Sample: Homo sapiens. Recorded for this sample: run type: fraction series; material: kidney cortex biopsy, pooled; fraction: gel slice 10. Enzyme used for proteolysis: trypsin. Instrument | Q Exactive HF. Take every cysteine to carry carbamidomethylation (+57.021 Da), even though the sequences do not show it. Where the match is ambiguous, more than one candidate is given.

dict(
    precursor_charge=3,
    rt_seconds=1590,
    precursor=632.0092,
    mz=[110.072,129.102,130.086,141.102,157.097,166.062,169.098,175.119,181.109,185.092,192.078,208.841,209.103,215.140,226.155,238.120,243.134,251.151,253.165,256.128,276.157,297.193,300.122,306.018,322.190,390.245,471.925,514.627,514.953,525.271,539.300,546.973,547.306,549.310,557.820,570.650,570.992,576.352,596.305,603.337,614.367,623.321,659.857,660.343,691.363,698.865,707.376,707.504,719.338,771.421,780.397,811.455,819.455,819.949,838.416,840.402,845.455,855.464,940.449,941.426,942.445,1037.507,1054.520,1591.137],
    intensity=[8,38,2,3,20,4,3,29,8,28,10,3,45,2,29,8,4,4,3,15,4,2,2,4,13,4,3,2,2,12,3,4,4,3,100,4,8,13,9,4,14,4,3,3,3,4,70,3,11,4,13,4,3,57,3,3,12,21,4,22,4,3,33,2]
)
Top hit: SPAPKPSDLRPGDVSSKR, confident, 99%
Chemical formula: C80H136N26O27
Intensity explained: 57%
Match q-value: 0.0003
Source protein: Caldesmon (CALD1, Q05682)
Position in protein: 759-776
Annotated peaks:
internal-PA-28: 141.10
a2: 157.10
internal-PA: 169.10
y1: 175.12
b2: 185.09
internal-PK: 226.16
b3-18: 238.12
b3: 256.13
internal-APK: 297.19
y3: 390.25
y10-17(2+): 549.31
y10(2+): 557.82
y16(3+): 570.65
y5: 576.35
y13-17(2+): 698.87
y13(2+): 707.38
y14(2+): 771.42
b8: 780.40
y15(2+): 819.95
y8: 845.46
y16(2+): 855.46